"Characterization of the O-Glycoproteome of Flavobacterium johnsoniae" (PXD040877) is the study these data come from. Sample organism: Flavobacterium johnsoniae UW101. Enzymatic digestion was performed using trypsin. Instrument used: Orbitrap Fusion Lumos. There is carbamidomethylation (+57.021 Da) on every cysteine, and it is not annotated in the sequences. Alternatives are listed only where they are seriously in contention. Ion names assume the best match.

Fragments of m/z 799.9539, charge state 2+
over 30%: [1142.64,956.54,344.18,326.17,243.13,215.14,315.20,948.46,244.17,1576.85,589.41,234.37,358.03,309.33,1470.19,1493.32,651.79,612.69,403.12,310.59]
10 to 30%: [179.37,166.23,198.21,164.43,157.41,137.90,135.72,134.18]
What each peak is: 244.17 is y2, 315.20 is y3, 956.54 is y9, 1142.64 is y11, 243.13 is b2, 344.18 is b3, 326.17 is b3-H2O, 215.14 is a2
Plausible peptides:
1) LETLSVAENTIIAPK	strong
PTMs: none
Calculated mass: 1597.8927 Da
Mass error: +0.3 ppm
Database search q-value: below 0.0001
Organism: Flavobacterium johnsoniae
Stretches of unproven order: L1-E2, S5-V6, A7-I12, P14-K15